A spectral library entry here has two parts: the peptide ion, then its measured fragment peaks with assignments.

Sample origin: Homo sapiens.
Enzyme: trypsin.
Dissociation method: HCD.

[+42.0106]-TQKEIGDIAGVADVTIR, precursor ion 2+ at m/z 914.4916
143.12 (8)  216.57 (7)  230.11 (10)  233.70 (6)  266.41 (6)
272.97 (6)  276.14 (6)  281.40 (6)  294.95 (12)  300.15 (29) [EIG internal]
310.93 (9)  318.11 (7)  389.25 (8) [y3]  400.22 (42) [b3]  413.24 (9)
488.32 (11) [y4]  524.57 (8)  529.26 (38) [b4]  603.35 (10) [y5]  614.35 (10)
674.38 (40) [y6]  830.47 (42) [y8]  901.51 (42) [y9]  916.31 (9)  1014.59 (28) [y10]
1129.62 (16) [y11]  1186.64 (100) [y12]  1299.72 (34) [y13]  1428.74 (54)  1599.84 (16)
Confidence: confident, 98%

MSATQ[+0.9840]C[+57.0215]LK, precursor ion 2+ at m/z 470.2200
129.10 (2) [y1-H2O]  143.12 (4)  146.06 (9)  147.11 (4) [y1]  191.09 (23) [a2]
201.07 (2) [b2-H2O]  219.08 (25) [b2]  239.09 (8)  253.14 (3)  270.18 (3)
272.11 (10) [b3-H2O]  327.72 (9)  334.68 (2)  361.18 (3) [y6 2+]  381.37 (2)
384.21 (2)  395.69 (10) [y7-H2O 2+]  402.59 (2)  402.64 (3)  421.21 (3)
421.74 (4)  440.24 (4)  445.54 (3)  446.22 (3)  455.55 (8)
461.22 (13) [precursor-H2O 2+]  461.71 (9)  482.95 (2)  549.27 (3) [y4]  555.26 (7)
650.32 (22) [y5]  654.44 (3)  668.34 (7)  683.56 (2)  721.36 (59) [y6]
768.36 (2)  790.38 (10) [y7-H2O]  808.39 (100) [y7]  818.37 (4)  830.93 (3)
Confidence: confident, 99%

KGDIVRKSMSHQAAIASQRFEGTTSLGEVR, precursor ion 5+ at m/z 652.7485
129.10 (22)  175.12 (15) [y1]  274.19 (50) [y2]  403.24 (7) [y3]  413.90 (9) [b11 3+]
419.91 (10)  450.91 (19)  456.58 (15) [b12 3+]  460.26 (100) [y4]  474.59 (17)
480.26 (19) [b13 3+]  480.60 (22) [b13 3+ isotope]  498.27 (11)  503.94 (20) [b14 3+]  556.30 (9)
573.34 (31) [y5]  606.34 (12)  611.83 (17) [b11-NH3 2+]  620.34 (47) [b11 2+]  655.84 (10)
660.37 (35) [y6]  668.35 (7)  691.36 (8)  719.89 (8) [b13 2+]  746.90 (9) [b14-NH3 2+]
755.41 (18) [b14 2+]  761.43 (12) [y7]  783.91 (35) [y14 2+]  784.17 (10)  811.95 (7) [b15 2+]
819.42 (70) [y15 2+]  828.10 (7)  834.44 (8)  862.47 (8) [y8]  875.97 (52) [y16 2+]
891.46 (7)  911.49 (61) [y17 2+]  919.49 (11) [y9]  947.00 (55) [y18 2+]  1011.53 (8)
Confidence: confident, 99%